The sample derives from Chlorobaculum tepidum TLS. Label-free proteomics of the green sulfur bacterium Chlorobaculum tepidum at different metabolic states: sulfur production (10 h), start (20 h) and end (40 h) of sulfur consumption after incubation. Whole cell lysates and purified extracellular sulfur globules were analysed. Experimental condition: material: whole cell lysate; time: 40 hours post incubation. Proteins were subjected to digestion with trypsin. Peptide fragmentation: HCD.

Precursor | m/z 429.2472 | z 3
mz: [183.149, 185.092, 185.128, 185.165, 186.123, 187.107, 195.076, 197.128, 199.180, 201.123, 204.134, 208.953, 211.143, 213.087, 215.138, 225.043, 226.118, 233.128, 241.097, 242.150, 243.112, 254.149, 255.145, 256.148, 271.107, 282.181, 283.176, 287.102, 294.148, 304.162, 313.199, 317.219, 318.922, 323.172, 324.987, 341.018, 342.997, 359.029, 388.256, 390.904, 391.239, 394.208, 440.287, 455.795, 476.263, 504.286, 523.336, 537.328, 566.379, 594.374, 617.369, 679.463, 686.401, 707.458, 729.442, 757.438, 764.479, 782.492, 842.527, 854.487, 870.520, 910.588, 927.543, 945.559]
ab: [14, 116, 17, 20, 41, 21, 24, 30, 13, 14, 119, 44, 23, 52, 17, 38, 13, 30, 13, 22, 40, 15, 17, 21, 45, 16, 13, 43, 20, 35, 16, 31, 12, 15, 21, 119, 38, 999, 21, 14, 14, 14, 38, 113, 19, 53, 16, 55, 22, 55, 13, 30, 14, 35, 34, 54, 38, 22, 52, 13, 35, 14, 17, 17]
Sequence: DPYGVRPLALGK
Confidence: 90%
Not ruled out: none in contention
Modifications: none
Molecular formula: C59H96N16O16
Calculated monoisotopic mass: 1284.7190 Da
Error: +0.6 ppm
Intensity explained: 21%
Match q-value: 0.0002
Protein match: Amidophosphoribosyltransferase (purF, Q8KFL3)
Residues: 181-192
Species: Chlorobaculum tepidum
Measured neutral mass: 1284.720 Da
Residues the ladder does not order: G4-L8, G11-K12
Annotation:
a_2+ 185.092
y_2-H2O+ 186.123
y_2-NH3+ 187.107
b_2-H2O+ 195.076
y_2+ 204.134
b_2+ 213.087
y_3+ 317.219
y_4+ 388.256
y_11+++ 390.904
y_11+++ 13C 391.239
y_9++ 455.795
y_10++ 537.328
y_9+ 910.588